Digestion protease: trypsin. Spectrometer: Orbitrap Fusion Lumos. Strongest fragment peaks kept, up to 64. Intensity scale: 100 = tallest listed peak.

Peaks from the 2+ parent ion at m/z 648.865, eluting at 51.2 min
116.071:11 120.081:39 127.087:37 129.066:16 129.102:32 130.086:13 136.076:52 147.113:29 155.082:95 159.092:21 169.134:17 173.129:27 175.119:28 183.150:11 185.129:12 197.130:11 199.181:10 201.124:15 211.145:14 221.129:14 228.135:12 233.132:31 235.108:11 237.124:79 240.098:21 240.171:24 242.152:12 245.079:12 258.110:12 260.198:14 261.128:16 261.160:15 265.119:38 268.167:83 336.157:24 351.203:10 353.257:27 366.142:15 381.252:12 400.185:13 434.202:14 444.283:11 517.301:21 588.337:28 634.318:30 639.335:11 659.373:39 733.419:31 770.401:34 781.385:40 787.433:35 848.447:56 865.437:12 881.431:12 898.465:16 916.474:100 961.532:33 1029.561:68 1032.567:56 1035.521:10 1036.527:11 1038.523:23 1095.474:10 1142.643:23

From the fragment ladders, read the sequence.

Precursor record: m/z 648.865 | charge 2+ | neutral mass 1295.715 Da.

The y-ion series, read from the C-terminus, with a start of 19.018 (water plus a proton):
y1 147.113: +128.095 = K
y2 260.198: +113.085 = L/I
y4 517.301: +257.103 = tentatively A + W, or E + Q, order unknown
y5 588.337: +71.036 = A
y6 659.373: +71.036 = A
y7 787.433: +128.060 = Q
y8 916.474: +129.041 = E
y9 1029.561: +113.087 = L/I
y10 1142.643: +113.082 = L/I
Whole peptide (MH+) minus the last y ion: 154.08 = tentatively G + P, order unknown

b series, reading in from the N-terminus, initial value a proton (1.007):
b2 155.082: +154.075 = tentatively G + P, order unknown
b3 268.167: +113.085 = L/I
b4 381.252: +113.085 = L/I

Sequence with mass gaps: <gap 154.075>LLEQAA<gap 257.103>LK. Leu and Ile weigh the same, so both are written L.

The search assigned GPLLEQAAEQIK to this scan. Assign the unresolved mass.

Gap 154.075 -> GP (154.074)
Gap 257.103 -> EQ (257.101)
Its calculated mass is 1295.709 Da, and the precursor gives 1295.715.

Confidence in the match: 99%
Explained peaks: {"147.11": "y1", "260.20": "y2", "517.30": "y4", "588.34": "y5", "659.37": "y6", "787.43": "y7", "916.47": "y8", "1029.56": "y9", "1142.64": "y10", "155.08": "b2", "268.17": "b3", "381.25": "b4", "129.10": "y1-H2O", "130.09": "y1-NH3", "770.40": "y7-NH3", "898.47": "y8-H2O", "127.09": "a2", "240.17": "a3", "353.26": "a4", "400.19": "int. EQAA"}